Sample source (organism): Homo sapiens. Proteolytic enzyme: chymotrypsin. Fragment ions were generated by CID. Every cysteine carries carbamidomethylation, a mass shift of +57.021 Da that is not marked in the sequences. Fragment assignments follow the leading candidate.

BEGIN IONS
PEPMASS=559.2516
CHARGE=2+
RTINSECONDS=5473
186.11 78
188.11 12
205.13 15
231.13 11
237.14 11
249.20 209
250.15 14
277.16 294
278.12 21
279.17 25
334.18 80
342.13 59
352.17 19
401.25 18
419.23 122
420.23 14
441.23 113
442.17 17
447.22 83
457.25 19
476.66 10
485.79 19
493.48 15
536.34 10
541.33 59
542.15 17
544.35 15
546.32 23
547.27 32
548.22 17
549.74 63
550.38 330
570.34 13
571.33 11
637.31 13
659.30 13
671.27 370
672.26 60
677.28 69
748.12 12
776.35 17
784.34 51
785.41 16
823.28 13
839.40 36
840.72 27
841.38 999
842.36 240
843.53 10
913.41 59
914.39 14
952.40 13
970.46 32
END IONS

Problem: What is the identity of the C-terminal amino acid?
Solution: Tryptophan (W)

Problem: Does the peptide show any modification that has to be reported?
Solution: Negative.

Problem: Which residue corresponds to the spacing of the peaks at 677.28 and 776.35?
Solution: The match is valine (V): gap 99.07, residue mass 99.07.

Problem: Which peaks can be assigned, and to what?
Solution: 441.23: y3 +VHW, 671.27: y5 +DD, 841.38: y7 +GI, 970.46: y8 +E, 447.22: b4, 677.28: b6 +DD, 776.35: b7 +V, 913.41: b8 +H, 952.40: y8-H2O, 419.23: a4, 352.17: internal DVH, 420.23: a4 isotope, 672.26: y5 isotope

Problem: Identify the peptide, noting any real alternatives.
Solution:
1. FEGIDDVHW (firm)

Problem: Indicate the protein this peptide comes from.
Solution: Bis(monoacylglycero)phosphate synthase CLN5 (CLN5, O75503), residues 167 to 175.